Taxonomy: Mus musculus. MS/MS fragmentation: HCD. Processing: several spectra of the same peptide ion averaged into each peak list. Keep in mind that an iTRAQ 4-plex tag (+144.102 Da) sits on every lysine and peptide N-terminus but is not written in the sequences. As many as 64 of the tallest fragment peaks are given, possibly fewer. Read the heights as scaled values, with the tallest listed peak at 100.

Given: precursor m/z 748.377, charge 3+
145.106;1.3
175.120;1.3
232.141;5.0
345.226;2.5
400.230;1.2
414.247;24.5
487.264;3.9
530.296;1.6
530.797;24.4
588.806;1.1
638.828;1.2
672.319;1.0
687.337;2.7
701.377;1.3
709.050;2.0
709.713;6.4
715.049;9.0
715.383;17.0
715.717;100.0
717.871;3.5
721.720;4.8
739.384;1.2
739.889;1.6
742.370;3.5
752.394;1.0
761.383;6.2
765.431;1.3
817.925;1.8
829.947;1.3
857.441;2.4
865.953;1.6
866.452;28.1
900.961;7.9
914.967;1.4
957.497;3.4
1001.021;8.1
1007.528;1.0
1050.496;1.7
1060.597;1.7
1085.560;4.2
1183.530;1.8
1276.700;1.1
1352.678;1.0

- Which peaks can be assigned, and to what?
  m/z 175.120: y1
m/z 400.230: y4
m/z 487.264: y5
m/z 687.337: y7
m/z 1060.597: y9
m/z 530.797: y9 2+
m/z 638.828: y11 2+
m/z 717.871: y13 2+
m/z 761.383: y14 2+
m/z 817.925: y15 2+
m/z 866.452: y16 2+
m/z 232.141: b1
m/z 345.226: b2
m/z 1183.530: b10
m/z 857.441: y16-H2O 2+
m/z 900.961: y17-H3PO4 2+
m/z 414.247: b3-H3PO4
m/z 1050.496: b9-H2O
m/z 1085.560: b10-H3PO4
m/z 765.431: b13-H3PO4 2+
m/z 829.947: b14-H3PO4 2+
m/z 957.497: b17-H3PO4 2+
m/z 715.717: prec-H3PO4 3+
m/z 742.370: prec-H2O 3+
m/z 145.106: tag ion

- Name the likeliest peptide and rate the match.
    SLS(+79.97)PLSGTTDTKAESPAGR: 98%

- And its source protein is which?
  Apoptotic chromatin condensation inducer in the nucleus (Acin1, Q9JIX8), residues 477 to 495.

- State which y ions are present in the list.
  y1, y4, y5, y7, y9, y11, y13, y14, y15 and y16.